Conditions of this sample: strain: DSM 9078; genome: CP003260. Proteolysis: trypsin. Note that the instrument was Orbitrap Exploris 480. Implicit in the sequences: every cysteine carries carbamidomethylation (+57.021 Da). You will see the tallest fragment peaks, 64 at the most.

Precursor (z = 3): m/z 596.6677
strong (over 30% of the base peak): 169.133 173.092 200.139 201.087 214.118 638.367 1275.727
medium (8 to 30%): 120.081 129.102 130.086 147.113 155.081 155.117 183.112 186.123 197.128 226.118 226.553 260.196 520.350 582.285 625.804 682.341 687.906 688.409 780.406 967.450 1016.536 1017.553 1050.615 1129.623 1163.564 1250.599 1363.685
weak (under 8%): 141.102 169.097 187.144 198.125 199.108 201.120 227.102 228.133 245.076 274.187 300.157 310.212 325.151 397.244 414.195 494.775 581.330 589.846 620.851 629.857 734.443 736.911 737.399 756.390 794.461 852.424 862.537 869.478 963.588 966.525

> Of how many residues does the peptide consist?
Peptide length = 16 residues.

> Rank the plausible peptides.
AEVNVPQSTKVDLFIK (0.99)

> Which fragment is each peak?
120.08 immonium F | 129.10 y1-H2O+ | 130.09 y1-NH3+ | 147.11 y1+ | 169.13 internal-VP-CO | 173.09 a2+ | 186.12 internal-VN-CO | 197.13 internal-VP | 198.13 internal-PQ-CO | 201.09 b2+ | 214.12 internal-VN | 226.12 internal-PQ | 260.20 y2+ | 300.16 b3+ | 414.20 b4+ | 520.35 y4+ | 581.33 y10-NH3++ | 589.85 y10++ | 629.86 y11-NH3++ | 638.37 y11++ | 687.91 y12++ | 688.41 y12++ 13C | 734.44 y6+ | 756.39 b14-NH3++ | 794.46 y14++ | 862.54 y7+ | 963.59 y8+ | 1050.62 y9+ | 1275.73 y11+

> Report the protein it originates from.
Valine--tRNA ligase (valS, H9UBI1), residues 734 to 749.